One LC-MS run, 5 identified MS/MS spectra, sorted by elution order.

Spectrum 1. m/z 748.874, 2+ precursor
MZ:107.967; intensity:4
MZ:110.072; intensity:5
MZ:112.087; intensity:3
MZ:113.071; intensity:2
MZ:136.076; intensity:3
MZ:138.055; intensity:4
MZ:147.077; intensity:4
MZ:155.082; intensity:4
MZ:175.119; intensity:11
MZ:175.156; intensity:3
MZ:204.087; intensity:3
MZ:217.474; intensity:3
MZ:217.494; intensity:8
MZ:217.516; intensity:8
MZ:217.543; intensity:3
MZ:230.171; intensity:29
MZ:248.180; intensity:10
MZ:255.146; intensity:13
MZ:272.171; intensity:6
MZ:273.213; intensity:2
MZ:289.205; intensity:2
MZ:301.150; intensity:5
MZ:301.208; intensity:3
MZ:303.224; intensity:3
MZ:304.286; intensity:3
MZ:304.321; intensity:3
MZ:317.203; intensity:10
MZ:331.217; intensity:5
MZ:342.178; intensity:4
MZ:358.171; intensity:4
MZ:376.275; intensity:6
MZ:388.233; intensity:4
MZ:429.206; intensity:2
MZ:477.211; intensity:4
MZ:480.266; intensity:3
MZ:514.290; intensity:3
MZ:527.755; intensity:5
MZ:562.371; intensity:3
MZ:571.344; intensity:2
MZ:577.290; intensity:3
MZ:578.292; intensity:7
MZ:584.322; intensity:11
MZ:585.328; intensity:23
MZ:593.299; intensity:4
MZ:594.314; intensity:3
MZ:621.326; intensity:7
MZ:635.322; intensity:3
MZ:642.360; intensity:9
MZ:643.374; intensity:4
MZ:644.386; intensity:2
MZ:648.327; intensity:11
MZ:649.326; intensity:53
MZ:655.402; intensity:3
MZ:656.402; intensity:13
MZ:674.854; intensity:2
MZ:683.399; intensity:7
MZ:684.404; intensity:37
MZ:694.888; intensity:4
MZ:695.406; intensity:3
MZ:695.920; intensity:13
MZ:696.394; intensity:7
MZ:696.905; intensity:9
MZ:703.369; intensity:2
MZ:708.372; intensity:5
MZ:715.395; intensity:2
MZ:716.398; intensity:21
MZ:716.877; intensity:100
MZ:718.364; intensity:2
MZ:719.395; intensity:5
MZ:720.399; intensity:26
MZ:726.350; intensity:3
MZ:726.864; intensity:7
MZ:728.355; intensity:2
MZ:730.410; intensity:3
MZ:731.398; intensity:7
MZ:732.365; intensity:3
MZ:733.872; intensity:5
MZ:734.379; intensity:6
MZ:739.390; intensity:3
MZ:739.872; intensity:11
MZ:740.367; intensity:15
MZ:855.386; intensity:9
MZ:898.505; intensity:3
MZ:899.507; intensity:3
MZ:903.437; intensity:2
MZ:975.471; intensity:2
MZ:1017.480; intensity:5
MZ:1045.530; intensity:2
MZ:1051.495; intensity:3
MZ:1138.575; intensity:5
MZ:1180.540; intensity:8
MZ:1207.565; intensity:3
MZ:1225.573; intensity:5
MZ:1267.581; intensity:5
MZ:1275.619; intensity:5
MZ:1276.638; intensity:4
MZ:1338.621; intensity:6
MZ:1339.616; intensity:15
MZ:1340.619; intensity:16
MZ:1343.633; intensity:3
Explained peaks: 112.087 (imm(R-NH3)), 136.076 (imm(Y)), 175.119 (y1), 230.171 (whole tag), 255.146 (y2-NH3), 272.171 (y2), 289.205 (a1), 317.203 (b1), 342.178 (y3-NH3), 429.206 (y4-NH3), 480.266 (b2), 594.314 (b3), 642.360 (y6), 739.872 (p-H2O²⁺), 740.367 (p-NH3²⁺), 855.386 (b5), 903.437 (y8), 1017.480 (y9), 1180.540 (y10), 1207.565 (b9-H2O), 1225.573 (b9)
Peptide candidates: {"(tmt)-SYNC(cam)TPVSSPR": "99%"}
Modified residues: a TMT 6/10/11-plex tag on the N-terminus and carbamidomethylation on C4 | Elemental formula: C60[13C]4H102N17[15N]O21S | Theoretical neutral mass: 1495.7292 Da | Backbone bonds with an ion: 6 of 10 | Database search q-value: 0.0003

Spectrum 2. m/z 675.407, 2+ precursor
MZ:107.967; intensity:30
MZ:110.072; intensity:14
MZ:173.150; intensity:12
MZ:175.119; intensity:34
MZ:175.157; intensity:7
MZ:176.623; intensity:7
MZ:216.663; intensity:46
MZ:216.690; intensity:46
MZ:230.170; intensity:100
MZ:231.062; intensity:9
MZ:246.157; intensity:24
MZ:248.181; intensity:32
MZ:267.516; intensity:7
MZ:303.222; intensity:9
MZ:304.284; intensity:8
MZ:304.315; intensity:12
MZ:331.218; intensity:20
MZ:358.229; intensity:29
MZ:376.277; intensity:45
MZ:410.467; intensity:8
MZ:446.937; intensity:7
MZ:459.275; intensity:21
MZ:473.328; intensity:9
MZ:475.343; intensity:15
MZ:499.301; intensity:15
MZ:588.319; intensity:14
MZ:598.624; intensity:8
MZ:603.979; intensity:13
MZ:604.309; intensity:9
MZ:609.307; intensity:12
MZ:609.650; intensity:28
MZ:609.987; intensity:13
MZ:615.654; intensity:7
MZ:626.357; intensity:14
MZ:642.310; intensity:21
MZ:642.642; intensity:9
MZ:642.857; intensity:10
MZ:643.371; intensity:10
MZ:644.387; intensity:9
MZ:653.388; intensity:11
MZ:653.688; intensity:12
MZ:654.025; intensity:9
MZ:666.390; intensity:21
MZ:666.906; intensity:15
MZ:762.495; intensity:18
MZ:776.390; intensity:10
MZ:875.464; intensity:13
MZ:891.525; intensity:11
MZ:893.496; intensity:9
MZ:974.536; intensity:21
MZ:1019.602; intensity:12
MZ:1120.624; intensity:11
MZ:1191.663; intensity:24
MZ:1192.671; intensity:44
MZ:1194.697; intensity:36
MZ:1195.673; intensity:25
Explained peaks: 230.170 (whole tag), 303.222 (a1), 331.218 (b1), 376.277 (y1), 459.275 (b2), 475.343 (y2), 588.319 (b3), 666.390 (p-H2O²⁺), 762.495 (y5), 776.390 (b5), 875.464 (b6), 891.525 (y6), 974.536 (b7), 1019.602 (y7)
Peptide candidates: {"(tmt)-TQETSVVK(tmt)": "99%"}
Modified residues: a TMT 6/10/11-plex tag on the N-terminus and a TMT 6/10/11-plex tag on K8 | Elemental formula: C53[13C]8H106N12[15N]2O19 | Theoretical neutral mass: 1348.7968 Da | Backbone bonds with an ion: 6 of 7 | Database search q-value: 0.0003

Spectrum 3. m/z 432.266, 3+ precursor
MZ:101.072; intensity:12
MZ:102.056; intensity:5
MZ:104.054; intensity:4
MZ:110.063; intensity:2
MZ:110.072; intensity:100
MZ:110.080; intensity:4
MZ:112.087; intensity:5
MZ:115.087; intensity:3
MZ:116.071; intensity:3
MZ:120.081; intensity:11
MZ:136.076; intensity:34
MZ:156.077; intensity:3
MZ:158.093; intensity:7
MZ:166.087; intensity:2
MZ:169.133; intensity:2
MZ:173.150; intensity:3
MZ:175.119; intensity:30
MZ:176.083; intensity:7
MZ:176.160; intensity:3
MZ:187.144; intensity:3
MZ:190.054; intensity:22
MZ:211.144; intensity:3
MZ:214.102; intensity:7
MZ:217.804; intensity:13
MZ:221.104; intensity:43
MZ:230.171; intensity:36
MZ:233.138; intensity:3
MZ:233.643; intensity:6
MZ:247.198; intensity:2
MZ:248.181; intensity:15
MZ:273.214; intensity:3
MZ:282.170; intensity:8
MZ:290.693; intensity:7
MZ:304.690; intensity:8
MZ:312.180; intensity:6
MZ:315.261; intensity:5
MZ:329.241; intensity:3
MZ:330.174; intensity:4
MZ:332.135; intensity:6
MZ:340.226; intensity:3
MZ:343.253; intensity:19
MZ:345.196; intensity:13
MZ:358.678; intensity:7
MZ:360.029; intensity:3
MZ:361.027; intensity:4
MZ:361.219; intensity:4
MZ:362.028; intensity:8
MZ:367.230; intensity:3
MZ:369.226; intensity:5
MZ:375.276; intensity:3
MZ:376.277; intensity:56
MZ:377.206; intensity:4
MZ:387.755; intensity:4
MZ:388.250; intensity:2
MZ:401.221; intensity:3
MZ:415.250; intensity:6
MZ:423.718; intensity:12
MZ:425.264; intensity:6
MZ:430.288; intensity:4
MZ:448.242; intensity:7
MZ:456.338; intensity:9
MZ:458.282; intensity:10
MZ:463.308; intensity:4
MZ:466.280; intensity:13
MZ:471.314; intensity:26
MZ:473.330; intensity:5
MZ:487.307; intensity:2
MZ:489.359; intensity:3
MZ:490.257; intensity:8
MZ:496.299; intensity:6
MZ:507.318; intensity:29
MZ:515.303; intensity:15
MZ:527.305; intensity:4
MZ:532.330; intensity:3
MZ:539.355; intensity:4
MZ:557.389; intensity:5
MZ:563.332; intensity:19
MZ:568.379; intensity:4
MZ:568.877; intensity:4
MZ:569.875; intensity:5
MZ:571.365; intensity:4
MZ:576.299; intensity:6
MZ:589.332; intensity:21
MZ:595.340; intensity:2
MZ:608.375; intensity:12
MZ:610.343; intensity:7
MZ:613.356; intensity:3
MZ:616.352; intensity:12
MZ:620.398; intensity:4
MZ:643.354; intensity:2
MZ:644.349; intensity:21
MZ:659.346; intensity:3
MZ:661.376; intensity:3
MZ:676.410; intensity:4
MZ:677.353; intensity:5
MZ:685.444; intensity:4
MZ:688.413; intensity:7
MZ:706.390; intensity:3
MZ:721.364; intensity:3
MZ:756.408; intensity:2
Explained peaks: 101.072 (imm(Q)), 110.072 (imm(H)), 112.087 (imm(R-NH3)), 158.093 (y1-NH3), 175.119 (y1), 230.171 (whole tag), 312.180 (y2), 315.261 (a1), 343.253 (b1), 425.264 (y3), 456.338 (b2), 496.299 (y4), 557.389 (b3), 610.343 (y5), 685.444 (b4)
Peptide candidates: {"(tmt)-IITQNALHR": "99%"}
Modified residues: a TMT 6/10/11-plex tag on the N-terminus | Elemental formula: C54[13C]4H100N17[15N]O15 | Theoretical neutral mass: 1293.7720 Da | Backbone bonds with an ion: 8 of 8 | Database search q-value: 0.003

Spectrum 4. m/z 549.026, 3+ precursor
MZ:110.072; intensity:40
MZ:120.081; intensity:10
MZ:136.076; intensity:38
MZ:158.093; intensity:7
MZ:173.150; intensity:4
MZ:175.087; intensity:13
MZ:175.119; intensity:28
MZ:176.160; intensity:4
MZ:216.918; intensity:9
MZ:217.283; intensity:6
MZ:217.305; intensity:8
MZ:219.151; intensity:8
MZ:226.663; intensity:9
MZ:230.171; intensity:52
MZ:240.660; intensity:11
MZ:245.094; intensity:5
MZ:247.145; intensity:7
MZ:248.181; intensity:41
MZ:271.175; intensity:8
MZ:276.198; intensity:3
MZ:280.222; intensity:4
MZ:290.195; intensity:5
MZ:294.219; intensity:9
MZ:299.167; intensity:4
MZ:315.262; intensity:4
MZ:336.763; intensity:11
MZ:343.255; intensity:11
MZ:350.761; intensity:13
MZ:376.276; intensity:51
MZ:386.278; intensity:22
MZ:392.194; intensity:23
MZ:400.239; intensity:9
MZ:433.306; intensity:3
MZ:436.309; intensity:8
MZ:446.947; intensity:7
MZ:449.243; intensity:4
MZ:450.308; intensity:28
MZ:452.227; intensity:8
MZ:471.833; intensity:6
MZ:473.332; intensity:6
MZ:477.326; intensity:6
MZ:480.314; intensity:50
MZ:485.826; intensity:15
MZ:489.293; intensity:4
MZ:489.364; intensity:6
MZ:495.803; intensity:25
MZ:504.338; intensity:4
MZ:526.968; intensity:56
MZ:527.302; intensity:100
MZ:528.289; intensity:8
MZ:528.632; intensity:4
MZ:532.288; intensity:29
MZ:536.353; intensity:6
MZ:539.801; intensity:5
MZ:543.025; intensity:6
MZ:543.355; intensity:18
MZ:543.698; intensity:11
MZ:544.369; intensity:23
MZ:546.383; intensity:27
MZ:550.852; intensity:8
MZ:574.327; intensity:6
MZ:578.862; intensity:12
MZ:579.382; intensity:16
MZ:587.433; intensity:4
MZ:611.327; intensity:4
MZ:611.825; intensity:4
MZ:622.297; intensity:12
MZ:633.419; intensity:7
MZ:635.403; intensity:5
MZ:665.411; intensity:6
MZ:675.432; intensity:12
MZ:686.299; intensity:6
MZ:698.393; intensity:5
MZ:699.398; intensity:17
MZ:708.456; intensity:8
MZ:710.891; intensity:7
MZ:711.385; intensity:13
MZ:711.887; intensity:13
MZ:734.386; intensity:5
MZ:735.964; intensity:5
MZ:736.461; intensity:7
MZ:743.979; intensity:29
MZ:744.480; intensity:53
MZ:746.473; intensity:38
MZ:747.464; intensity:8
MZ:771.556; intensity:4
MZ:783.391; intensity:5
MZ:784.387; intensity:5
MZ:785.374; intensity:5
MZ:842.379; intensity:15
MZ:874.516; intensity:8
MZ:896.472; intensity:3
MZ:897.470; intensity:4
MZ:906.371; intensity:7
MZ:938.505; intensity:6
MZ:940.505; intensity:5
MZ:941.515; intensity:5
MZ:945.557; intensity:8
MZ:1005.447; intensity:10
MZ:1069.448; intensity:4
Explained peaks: 230.171 (whole tag), 294.219 (b1²⁺), 350.761 (b2²⁺), 376.276 (y1), 386.278 (b3²⁺), 450.308 (b4²⁺), 485.826 (b5²⁺), 489.364 (y2), 543.025 (p-H2O³⁺), 543.355 (p-NH3³⁺), 546.383 (y3), 578.862 (b7²⁺), 587.433 (b1), 635.403 (b8²⁺), 675.432 (y4), 746.473 (y5), 771.556 (b3), 874.516 (y6), 945.557 (y7)
Peptide candidates: {"(tmt)-K(tmt)IAQAEGLK(tmt)": "99%"}
Modified residues: a TMT 6/10/11-plex tag on the N-terminus, a TMT 6/10/11-plex tag on K1 and a TMT 6/10/11-plex tag on K9 | Elemental formula: C66[13C]12H136N15[15N]3O19 | Theoretical neutral mass: 1644.0543 Da | Backbone bonds with an ion: 8 of 8 | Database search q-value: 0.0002
Likely co-fragmented peptide: (tmt)-IHVYGYSM(ox)GYGR, 3+, precursor 549.94. Ions: 175.119 (y1), 452.227 (y4), 480.314 (b2), 579.382 (b3), 686.299 (y6), 1069.448 (y9)

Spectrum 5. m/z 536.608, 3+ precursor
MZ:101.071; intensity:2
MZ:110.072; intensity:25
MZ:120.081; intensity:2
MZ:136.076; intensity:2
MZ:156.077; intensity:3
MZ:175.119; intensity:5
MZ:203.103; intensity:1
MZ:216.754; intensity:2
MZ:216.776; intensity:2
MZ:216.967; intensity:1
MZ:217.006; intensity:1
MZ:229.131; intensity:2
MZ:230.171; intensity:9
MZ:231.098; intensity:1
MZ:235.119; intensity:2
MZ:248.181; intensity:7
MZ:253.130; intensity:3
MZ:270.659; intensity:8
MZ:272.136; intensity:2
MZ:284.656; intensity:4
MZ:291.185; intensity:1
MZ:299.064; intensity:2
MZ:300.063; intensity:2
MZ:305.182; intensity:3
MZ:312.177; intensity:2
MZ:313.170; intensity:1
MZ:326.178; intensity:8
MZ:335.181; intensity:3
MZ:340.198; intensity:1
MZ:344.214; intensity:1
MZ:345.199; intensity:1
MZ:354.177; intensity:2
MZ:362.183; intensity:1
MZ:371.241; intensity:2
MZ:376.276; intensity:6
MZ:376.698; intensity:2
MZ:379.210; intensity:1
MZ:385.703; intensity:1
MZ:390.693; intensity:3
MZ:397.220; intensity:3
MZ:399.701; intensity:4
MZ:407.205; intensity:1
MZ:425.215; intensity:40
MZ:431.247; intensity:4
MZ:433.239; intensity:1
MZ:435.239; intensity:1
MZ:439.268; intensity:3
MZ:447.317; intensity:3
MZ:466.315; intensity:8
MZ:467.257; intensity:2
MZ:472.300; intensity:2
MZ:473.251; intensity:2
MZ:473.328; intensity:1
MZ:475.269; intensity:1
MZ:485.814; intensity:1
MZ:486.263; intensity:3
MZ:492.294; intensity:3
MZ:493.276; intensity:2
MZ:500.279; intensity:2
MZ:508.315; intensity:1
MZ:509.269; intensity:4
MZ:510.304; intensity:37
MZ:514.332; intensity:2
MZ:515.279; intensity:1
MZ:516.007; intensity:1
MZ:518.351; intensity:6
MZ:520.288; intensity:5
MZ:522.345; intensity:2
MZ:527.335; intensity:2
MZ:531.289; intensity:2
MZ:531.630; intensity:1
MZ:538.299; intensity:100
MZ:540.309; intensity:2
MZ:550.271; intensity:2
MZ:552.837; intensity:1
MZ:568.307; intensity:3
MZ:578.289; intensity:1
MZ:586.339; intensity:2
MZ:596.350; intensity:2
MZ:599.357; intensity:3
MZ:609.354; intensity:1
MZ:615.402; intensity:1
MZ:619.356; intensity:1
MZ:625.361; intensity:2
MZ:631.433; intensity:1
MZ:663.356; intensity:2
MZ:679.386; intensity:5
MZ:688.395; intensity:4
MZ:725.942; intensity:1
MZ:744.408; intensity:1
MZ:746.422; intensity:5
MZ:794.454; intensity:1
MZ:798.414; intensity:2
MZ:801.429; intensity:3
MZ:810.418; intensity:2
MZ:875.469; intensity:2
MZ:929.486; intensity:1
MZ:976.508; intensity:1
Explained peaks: 110.072 (imm(H)), 120.081 (imm(F)), 175.119 (y1), 230.171 (whole tag), 284.656 (b3²⁺), 326.178 (b4-H2O²⁺), 335.181 (b4²⁺), 344.214 (b1), 371.241 (y3-CH4SO), 390.693 (b5-H2O²⁺), 399.701 (b5²⁺), 431.247 (b2), 435.239 (y3), 515.279 (p-CH4SO³⁺), 540.309 (a3), 550.271 (y4), 568.307 (b3), 578.289 (b8-H2O²⁺), 599.357 (y5-CH4SO), 663.356 (y5), 746.422 (y6-CH4SO), 810.418 (y6), 875.469 (y7-CH4SO), 976.508 (y8-CH4SO)
Peptide candidates: {"(tmt)-NSHTEFLDIM(ox)R": "99%"}
Modified residues: a TMT 6/10/11-plex tag on the N-terminus and oxidation on M10 | Elemental formula: C66[13C]4H111N18[15N]O22S | Theoretical neutral mass: 1606.7976 Da | Backbone bonds with an ion: 9 of 10 | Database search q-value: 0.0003

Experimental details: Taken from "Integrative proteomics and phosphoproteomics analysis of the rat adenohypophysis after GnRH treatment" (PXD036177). The sample was taken from Rattus norvegicus. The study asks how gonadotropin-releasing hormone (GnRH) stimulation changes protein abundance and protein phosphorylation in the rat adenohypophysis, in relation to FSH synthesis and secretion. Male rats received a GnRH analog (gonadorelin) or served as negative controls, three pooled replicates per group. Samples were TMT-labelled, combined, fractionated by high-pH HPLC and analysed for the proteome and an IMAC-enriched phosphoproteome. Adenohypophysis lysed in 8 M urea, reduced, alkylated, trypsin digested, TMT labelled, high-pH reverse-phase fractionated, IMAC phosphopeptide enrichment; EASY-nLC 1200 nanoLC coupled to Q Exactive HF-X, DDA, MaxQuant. The proteins underwent trypsin digestion. Spectra were acquired by HCD fragmentation.